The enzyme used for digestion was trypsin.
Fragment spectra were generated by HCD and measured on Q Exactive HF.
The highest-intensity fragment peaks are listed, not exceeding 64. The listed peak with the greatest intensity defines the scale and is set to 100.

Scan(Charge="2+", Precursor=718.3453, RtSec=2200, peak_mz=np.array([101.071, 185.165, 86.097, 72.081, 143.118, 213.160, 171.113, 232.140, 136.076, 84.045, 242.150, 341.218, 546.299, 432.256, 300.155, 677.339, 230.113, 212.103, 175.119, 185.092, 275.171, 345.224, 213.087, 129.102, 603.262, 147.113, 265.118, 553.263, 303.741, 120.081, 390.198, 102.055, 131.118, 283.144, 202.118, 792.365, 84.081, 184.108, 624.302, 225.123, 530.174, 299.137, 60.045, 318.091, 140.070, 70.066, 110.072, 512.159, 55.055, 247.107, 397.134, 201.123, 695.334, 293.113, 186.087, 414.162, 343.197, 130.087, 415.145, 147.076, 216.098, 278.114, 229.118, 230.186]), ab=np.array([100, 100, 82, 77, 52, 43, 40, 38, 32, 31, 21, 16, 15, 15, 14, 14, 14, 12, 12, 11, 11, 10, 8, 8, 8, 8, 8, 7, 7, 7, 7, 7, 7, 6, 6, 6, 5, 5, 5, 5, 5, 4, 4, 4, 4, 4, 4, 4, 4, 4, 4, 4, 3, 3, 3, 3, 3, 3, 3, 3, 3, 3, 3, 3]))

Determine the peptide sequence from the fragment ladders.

Precursor (2+) at m/z 718.3453: neutral mass 1434.676 Da.

y ions in order from the C-terminus, measured from water plus a proton (19.018):
y1 175.119: +156.101 = R
y2 232.140: +57.021 = G
y3 345.224: +113.084 = L/I
y4 432.256: +87.032 = S
y5 546.299: +114.043 = N
y6 677.339: +131.040 = M
y7 792.365: +115.026 = D
Between the last y ion and the whole peptide (MH+): 643.32 = an open gap

Reading the b ions from the N-terminus, with a proton (1.007) as the start:
b2 213.160: +212.153 = a gap that may be L/I + V (this step gives no order)
b3 341.218: +128.058 = Q

Between the cleavages of b 341.218 and y 792.365, by the precursor mass: 303.11 = an open gap

Sequence with mass gaps: [gap 212.153]Q[gap 303.11]DMNSLGR. Read L as L or I.

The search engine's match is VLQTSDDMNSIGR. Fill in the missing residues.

VL accounts for the 212.153 gap (calc. 212.152).
TSD accounts for the 303.11 gap (calc. 303.107).
Calculated mass 1434.677 Da; observed 1434.676 Da.

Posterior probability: 99%
Fragment matches: 60.045 immonium S; 72.081 immonium V; 84.045 immonium Q-NH3; 86.097 immonium L/I; 101.071 immonium Q; 143.118 int. IG-CO; 171.113 int. IG; 175.119 y1+; 185.165 a2+; 201.123 int. SI; 202.118 int. QT-CO; 212.103 int. QT-H2O; 213.160 b2+; 230.113 int. QT; 232.140 y2+; 242.150 int. LQ; 318.091 int. SDD; 341.218 b3+; 343.197 int. LQT; 345.224 y3+; 432.256 y4+; 546.299 y5+; 603.262 y11-H2O++; 677.339 y6+; 792.365 y7+